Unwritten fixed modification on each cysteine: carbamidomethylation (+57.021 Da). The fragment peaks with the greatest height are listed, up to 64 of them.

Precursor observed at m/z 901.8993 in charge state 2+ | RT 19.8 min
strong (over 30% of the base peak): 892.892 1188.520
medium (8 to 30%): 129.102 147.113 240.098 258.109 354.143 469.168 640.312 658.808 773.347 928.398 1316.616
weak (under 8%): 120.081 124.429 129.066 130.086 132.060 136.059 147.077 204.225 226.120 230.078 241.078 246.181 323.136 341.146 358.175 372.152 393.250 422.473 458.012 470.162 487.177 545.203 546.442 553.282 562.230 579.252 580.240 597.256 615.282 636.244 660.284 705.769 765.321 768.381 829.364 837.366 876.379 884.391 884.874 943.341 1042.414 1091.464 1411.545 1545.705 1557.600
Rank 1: EQNDKPYCQSCFVK
How sure: very high
Molecular formula: C76H115N21O26S2
Monoisotopic mass: 1801.7764 Da
Mass error: +4.3 ppm
Intensity explained: 78%
Cleavages seen: 13 of 13
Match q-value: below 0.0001
Protein: Paxillin (Pxn, Q8VI36)
Protein positions: 575-588
Neutral mass: 1801.784 Da
Residues whose order the peaks leave open: none
Ions assigned: 147.113 y1, 246.181 y2, 393.250 y3, 553.282 y4, 640.312 y5, 768.381 y6, 928.398 y7, 1091.464 y8, 1188.520 y9, 1316.616 y10, 658.808 y10 2+, 1545.705 y12, 773.347 y12 2+, 837.366 y13 2+, 258.109 b2, 372.152 b3, 487.177 b4, 615.282 b5, 705.769 b11 2+, 1557.600 b12, 129.102 y1-H2O, 130.086 y1-NH3, 240.098 b2-H2O, 241.078 b2-NH3, 354.143 b3-H2O, 469.168 b4-H2O, 597.256 b5-H2O, 892.892 precursor-H2O 2+, 230.078 internal ND, 358.175 internal NDK, 636.244 internal PYCQS, 120.081 immonium F

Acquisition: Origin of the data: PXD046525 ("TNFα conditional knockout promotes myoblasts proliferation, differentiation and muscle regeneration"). The sample comes from Mus musculus. Sample conditions: material: primary myoblasts; genotype: floxed control (Tnf flox); time: 2 days differentiation; extract: cytoplasmic protein fraction. Protease used: trypsin. Spectra were acquired by HCD fragmentation; the instrument was Orbitrap Exploris 480.